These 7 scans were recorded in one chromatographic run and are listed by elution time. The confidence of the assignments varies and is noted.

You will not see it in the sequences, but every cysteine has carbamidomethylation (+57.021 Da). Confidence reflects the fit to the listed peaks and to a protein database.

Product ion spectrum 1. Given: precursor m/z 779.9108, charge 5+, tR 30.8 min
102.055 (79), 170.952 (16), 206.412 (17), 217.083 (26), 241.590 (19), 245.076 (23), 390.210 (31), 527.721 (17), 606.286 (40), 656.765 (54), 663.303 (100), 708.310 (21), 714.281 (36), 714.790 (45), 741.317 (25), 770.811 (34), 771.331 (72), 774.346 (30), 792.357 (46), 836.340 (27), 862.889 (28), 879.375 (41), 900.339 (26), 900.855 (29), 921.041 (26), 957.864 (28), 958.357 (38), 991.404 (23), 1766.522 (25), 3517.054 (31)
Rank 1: HQGKESEEEEEDQDEDEEQDKESQESEGSESQR
Match confidence: 0.90
Modified residues: none
Mass error: -0.1 ppm
Neutral mass: 3894.518 Da
Residues whose order the peaks leave open: H1-E9, Q13-E15, E17-E25, S29-E30, S31-R33
Fragment assignments: E immonium 102.055, int. ED 245.076, y(3) 390.210, b(9)²⁺ 527.721, y(5) 606.286, b(11)²⁺ 656.765, y(6) 663.303, b(12)²⁺ 714.281, y(7)-H2O 774.346, y(7) 792.357, y(8) 879.375, b(15)²⁺ 900.339, b(16)²⁺ 957.864, y(17)²⁺ 991.404

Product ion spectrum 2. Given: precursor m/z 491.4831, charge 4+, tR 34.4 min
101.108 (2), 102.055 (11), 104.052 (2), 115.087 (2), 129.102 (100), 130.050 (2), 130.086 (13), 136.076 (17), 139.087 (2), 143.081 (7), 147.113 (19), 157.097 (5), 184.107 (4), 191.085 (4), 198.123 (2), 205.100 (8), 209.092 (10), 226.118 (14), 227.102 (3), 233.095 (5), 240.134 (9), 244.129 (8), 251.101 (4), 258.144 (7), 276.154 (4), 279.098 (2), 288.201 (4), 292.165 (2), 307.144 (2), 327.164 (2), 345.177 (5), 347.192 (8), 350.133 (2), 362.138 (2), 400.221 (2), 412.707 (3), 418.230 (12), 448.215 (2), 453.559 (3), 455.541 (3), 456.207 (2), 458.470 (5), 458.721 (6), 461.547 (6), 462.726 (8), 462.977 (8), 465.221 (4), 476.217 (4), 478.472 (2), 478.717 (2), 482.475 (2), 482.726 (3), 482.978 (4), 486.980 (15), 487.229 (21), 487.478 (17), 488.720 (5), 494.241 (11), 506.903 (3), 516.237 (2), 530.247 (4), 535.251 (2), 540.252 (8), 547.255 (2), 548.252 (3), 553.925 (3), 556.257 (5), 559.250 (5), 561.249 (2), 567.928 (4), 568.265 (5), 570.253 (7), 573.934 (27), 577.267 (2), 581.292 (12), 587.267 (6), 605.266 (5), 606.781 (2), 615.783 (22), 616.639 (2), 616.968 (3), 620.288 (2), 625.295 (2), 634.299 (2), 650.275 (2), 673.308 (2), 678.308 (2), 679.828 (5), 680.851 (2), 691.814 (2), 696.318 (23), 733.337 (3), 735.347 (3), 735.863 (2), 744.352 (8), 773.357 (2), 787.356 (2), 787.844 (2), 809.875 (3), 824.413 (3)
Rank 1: DKTMEKGGEYKDYAAEK
Match confidence: 0.99
Modified residues: none
Mass error: -0.4 ppm
Neutral mass: 1961.903 Da
Residues whose order the peaks leave open: G8-E9
Fragment assignments: K immonium 101.108, E immonium 102.055, M immonium 104.052, int. AA-CO 115.087, y(1)-H2O 129.102, y(1)-NH3 130.086, Y immonium 136.076, int. AA 143.081, y(1) 147.113, int. TM-CO 205.100, b(2)-H2O 226.118, b(2)-NH3 227.102, int. TM 233.095, b(2) 244.129, int. DY-CO 251.101, y(2)-H2O 258.144, y(2) 276.154, int. DY 279.098, int. YK 292.165, b(3)-H2O 327.164, b(3) 345.177, y(3) 347.192, int. GEY 350.133, int. TME 362.138, y(4)-H2O 400.221, y(7)²⁺ 412.707, y(4) 418.230, y(12)³⁺ 453.559, b(12)³⁺ 461.547, y(16)⁴⁺ 462.726, y(16)⁴⁺+i 462.977, b(4) 476.217, parent-H2O⁴⁺ 486.980, parent-NH3⁴⁺ 487.229, parent-NH3⁴⁺+i 487.478, b(9)²⁺ 488.720, y(8)²⁺ 494.241, y(14)³⁺ 540.252, b(10)-H2O²⁺ 561.249, b(10)²⁺ 570.253, y(15)³⁺ 573.934, a(5) 577.267, y(5) 581.292, y(10)²⁺ 587.267, b(5) 605.266, y(11)-H2O²⁺ 606.781, y(11)²⁺ 615.783, y(16)³⁺ 616.639, y(16)³⁺+i 616.968, b(11)-H2O²⁺ 625.295, b(11)²⁺ 634.299, y(6)-H2O 678.308, y(12)²⁺ 679.828, b(12)²⁺ 691.814, y(6) 696.318, y(13)-H2O²⁺ 735.347, y(13)²⁺ 744.352, b(13)²⁺ 773.357, y(14)²⁺ 809.875, y(7) 824.413

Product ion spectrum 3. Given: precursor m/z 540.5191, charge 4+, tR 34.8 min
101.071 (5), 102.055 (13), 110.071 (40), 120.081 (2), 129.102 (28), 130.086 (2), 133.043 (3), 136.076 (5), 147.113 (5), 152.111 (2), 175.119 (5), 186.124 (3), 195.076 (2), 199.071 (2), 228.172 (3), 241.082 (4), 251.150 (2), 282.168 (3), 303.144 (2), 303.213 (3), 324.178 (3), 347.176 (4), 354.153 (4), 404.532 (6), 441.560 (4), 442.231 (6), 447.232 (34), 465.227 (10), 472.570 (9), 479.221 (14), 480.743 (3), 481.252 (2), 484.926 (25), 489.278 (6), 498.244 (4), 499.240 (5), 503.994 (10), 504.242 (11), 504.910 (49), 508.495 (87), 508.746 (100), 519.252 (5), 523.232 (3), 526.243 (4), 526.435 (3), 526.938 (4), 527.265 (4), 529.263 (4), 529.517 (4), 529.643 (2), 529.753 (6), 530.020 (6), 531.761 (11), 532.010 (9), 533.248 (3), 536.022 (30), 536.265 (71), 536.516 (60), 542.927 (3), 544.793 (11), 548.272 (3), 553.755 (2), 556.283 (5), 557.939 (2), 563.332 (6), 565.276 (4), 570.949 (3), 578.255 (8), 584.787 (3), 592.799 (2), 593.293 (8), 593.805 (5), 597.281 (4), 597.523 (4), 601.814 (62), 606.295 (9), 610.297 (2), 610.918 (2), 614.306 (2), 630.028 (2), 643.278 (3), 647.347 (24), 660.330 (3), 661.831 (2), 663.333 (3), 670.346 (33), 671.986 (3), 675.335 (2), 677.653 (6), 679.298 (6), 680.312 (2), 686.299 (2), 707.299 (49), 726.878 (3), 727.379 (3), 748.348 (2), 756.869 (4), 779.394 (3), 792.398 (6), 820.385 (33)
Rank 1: YREEELHNLRGDGTGERK
Match confidence: 0.99
Modified residues: none
Mass error: -2.0 ppm
Neutral mass: 2158.047 Da
Residues whose order the peaks leave open: Y1-E3, L9-D12, G13-T14, G15-E16
Fragment assignments: E immonium 102.055, H immonium 110.071, y(1)-H2O 129.102, y(1)-NH3 130.086, Y immonium 136.076, y(1) 147.113, y(2)²⁺ 152.111, int. LH 251.150, b(2)-NH3 303.144, y(2) 303.213, y(6)²⁺ 324.178, b(5)²⁺ 354.153, y(12)³⁺ 447.232, b(7)²⁺ 479.221, y(13)³⁺ 484.926, y(4) 489.278, b(12)³⁺ 504.910, parent-H2O⁴⁺ 536.022, parent-NH3⁴⁺ 536.265, parent-NH3⁴⁺+i 536.516, y(10)²⁺ 544.793, y(15)³⁺ 570.949, b(4) 578.255, y(11)²⁺ 601.814, y(6) 647.347, b(10)-H2O²⁺ 661.831, y(12)²⁺ 670.346, b(5) 707.299, b(12)-NH3²⁺ 748.348, b(12)²⁺ 756.869, b(6) 820.385

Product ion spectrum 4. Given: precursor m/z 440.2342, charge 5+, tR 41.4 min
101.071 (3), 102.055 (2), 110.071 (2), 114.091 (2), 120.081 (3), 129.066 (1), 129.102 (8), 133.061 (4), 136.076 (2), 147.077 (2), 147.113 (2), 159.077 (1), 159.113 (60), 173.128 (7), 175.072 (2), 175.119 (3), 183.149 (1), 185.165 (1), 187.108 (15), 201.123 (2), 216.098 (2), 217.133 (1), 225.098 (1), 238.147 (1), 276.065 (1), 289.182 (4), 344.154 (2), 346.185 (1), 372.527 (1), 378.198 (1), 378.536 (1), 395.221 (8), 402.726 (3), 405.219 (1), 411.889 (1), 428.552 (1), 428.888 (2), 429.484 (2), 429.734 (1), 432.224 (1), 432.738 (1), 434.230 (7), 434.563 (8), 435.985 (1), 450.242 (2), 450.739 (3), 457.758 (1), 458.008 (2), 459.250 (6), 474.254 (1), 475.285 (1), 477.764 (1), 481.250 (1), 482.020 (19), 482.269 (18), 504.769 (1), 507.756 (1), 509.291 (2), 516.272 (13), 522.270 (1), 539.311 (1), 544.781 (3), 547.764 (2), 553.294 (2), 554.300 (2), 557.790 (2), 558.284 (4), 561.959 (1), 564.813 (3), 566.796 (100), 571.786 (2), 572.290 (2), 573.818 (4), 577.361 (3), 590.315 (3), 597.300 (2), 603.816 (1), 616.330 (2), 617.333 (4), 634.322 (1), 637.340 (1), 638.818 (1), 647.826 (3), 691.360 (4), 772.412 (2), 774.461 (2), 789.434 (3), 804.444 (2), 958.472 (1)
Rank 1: TVSHSHKTTLSDVLTDAKEK
Match confidence: 0.90
Modified residues: none
Mass error: -1.8 ppm
Neutral mass: 2196.135 Da
Residues whose order the peaks leave open: T1-V2, H4-K7, T8-L10, S11-D12, A17-E19
Fragment assignments: E immonium 102.055, H immonium 110.071, y(1)-H2O 129.102, y(1) 147.113, a(2) 173.128, b(2) 201.123, y(4)²⁺ 238.147, y(6)²⁺ 346.185, y(7)²⁺ 402.726, b(12)³⁺ 432.224, y(13)³⁺ 474.254, y(4) 475.285, b(9)-H2O²⁺ 481.250, y(10)-NH3²⁺ 544.781, y(10)²⁺ 553.294, y(5) 590.315, y(17)³⁺ 637.340, b(12)-H2O²⁺ 638.818, b(12)²⁺ 647.826, y(6) 691.360, y(7) 804.444

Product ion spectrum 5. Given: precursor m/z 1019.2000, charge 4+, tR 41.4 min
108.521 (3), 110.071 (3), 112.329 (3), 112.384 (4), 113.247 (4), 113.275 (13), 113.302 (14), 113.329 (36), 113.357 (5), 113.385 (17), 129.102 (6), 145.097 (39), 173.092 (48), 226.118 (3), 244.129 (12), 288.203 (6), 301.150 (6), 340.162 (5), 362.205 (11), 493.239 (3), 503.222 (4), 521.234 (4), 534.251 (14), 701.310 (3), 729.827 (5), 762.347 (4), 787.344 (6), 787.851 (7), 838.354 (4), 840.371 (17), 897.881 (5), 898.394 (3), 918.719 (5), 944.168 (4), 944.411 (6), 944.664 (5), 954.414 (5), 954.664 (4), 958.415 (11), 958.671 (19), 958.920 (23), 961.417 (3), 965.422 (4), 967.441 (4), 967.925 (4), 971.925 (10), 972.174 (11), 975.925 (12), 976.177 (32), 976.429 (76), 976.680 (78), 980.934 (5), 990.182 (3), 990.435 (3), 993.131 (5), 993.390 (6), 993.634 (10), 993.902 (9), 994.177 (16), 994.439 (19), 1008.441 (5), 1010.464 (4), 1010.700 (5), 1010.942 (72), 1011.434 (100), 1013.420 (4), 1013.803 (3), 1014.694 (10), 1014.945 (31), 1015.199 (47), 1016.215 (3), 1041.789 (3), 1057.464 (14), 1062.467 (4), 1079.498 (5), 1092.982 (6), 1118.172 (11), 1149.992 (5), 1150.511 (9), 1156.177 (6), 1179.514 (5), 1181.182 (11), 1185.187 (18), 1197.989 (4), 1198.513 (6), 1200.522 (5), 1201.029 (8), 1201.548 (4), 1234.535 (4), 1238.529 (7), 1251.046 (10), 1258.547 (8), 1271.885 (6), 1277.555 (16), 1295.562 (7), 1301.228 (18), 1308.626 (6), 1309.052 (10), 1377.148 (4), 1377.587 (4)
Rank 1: TAAGGYSDDINKQHDTTNAYGVDTGRQHSSGGYDGDTNK
Match confidence: 0.99
Modified residues: none
Mass error: +1.3 ppm
Neutral mass: 4072.771 Da
Residues whose order the peaks leave open: T1-A2, G5-Y6, N11-H14, G21-V22, T24-S29, S30-D34, G35-D36, N38-K39
Fragment assignments: H immonium 110.071, y(1)-H2O 129.102, a(2) 145.097, b(2) 173.092, b(3)-H2O 226.118, b(3) 244.129, b(4) 301.150, b(5)-H2O 340.162, y(3) 362.205, a(6) 493.239, b(6)-H2O 503.222, b(6) 521.234, y(5) 534.251, b(14)²⁺ 729.827, b(15)²⁺ 787.344, b(15)²⁺+i 787.851, y(16)²⁺ 840.371, y(17)²⁺ 897.881, y(36)⁴⁺ 958.415, y(36)⁴⁺+i 958.671, y(36)⁴⁺+2i 958.920, b(19)-H2O²⁺ 971.925, y(19)²⁺ 975.925, y(37)⁴⁺ 976.177, y(37)⁴⁺+i 976.429, y(37)⁴⁺+2i 976.680, b(19)²⁺ 980.934, y(10) 1013.420, parent-H2O⁴⁺ 1014.694, parent-NH3⁴⁺ 1014.945, parent-NH3⁴⁺+i 1015.199, y(29)³⁺ 1041.789, y(20)²⁺ 1057.464, b(20)²⁺ 1062.467, y(30)³⁺ 1079.498, y(21)²⁺ 1092.982, y(22)²⁺ 1149.992, y(32)³⁺ 1156.177, y(33)³⁺ 1185.187, y(23)²⁺ 1200.522, y(23)²⁺+i 1201.029, y(24)²⁺ 1251.046, y(35)³⁺ 1258.547, b(37)³⁺ 1271.885, y(36)³⁺ 1277.555, y(37)³⁺ 1301.228

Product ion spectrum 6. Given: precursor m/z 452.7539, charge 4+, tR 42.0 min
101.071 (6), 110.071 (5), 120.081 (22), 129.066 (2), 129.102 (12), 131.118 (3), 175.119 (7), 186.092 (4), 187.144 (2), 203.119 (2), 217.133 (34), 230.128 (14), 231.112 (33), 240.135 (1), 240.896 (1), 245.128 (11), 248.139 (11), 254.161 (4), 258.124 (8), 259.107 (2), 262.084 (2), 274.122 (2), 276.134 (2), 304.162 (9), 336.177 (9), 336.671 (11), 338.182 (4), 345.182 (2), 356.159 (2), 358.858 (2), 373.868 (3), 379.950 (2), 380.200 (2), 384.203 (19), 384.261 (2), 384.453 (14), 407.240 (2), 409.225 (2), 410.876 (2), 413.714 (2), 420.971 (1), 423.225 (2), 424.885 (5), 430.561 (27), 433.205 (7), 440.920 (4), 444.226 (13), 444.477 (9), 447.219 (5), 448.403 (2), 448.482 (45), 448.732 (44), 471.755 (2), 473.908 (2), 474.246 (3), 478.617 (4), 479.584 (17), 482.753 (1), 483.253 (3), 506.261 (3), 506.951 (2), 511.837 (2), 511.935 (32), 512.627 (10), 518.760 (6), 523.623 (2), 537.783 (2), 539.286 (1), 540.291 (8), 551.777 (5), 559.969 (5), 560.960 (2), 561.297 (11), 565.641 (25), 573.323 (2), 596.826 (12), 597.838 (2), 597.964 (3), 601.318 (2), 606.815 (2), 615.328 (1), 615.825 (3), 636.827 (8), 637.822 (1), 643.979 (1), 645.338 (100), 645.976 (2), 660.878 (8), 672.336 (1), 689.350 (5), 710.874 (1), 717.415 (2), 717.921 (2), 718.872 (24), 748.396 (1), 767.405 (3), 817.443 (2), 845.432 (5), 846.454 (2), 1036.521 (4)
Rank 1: EFVGKQKVFELKEAR
Match confidence: 0.40
Neutral mass: 1806.986 Da
Fragment assignments: Q immonium 101.071, F immonium 120.081, y(1) 175.119, b(2)-H2O 259.107, b(6)-H2O²⁺ 336.177, b(6)-NH3²⁺ 336.671, b(6)²⁺ 345.182, b(7)²⁺ 409.225, b(4) 433.205, b(12)³⁺ 478.617, b(5) 561.297, b(10)²⁺ 596.826, b(6)-NH3 672.336, b(6) 689.350, b(12)²⁺ 717.415, b(12)²⁺+i 717.921, b(7) 817.443

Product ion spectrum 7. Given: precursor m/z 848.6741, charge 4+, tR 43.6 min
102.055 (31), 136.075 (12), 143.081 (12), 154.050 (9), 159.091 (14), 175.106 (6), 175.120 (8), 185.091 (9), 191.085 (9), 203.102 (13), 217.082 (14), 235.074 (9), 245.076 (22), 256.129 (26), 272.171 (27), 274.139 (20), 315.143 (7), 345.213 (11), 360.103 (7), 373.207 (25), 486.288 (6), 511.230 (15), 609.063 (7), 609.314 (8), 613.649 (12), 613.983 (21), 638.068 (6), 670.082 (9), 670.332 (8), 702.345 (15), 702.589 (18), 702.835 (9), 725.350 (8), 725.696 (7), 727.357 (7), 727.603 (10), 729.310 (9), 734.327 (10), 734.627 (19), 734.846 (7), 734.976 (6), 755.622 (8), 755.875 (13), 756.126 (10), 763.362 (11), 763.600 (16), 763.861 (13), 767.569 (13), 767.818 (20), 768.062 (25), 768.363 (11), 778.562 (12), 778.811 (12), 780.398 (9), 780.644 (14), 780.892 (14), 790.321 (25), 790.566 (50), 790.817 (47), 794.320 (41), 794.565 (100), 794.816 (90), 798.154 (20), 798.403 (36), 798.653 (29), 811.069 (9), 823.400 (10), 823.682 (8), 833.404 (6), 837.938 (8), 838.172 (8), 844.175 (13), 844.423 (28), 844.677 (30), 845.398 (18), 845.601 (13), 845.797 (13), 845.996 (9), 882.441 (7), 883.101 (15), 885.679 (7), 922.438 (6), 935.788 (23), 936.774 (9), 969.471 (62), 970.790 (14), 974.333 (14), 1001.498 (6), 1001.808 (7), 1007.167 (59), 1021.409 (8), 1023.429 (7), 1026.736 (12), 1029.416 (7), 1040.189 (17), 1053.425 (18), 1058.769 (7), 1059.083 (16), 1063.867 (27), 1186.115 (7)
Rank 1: TTAVITCTLEKGGGTQKPIREEERESESER
Match confidence: 0.90
Modified residues: only the fixed ones
Mass error: -0.4 ppm
Neutral mass: 3390.667 Da
Residues whose order the peaks leave open: T8-L9, G12-K17, P18-E22, E23-E29
Fragment assignments: E immonium 102.055, a(2) 175.106, y(1) 175.120, b(2)-H2O 185.091, b(2) 203.102, b(3)-H2O 256.129, b(3) 274.139, a(4) 345.213, b(4) 373.207, b(5) 486.288, y(8)²⁺ 511.230, y(19)³⁺ 725.350, y(20)³⁺ 768.062, y(27)⁴⁺ 780.398, y(27)⁴⁺+i 780.644, y(27)⁴⁺+2i 780.892, y(28)⁴⁺ 798.154, y(28)⁴⁺+i 798.403, y(28)⁴⁺+2i 798.653, y(21)³⁺ 811.069, y(13)²⁺ 823.400, parent-H2O⁴⁺ 844.175, parent-NH3⁴⁺ 844.423, parent-NH3⁴⁺+i 844.677, y(23)³⁺ 882.441, y(24)³⁺ 935.788, y(25)³⁺ 969.471, y(26)³⁺ 1007.167, y(27)³⁺ 1040.189, y(28)³⁺ 1063.867, b(22)²⁺ 1186.115

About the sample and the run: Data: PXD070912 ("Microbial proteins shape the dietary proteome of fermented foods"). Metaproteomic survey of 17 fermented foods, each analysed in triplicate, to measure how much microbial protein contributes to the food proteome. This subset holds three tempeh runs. Recorded for this sample: material: tempeh; extract: SDS lysate, S-Trap tryptic peptides. Proteolytic enzyme: trypsin. Peptides were fragmented with HCD and the spectra were recorded on Orbitrap Exploris 480.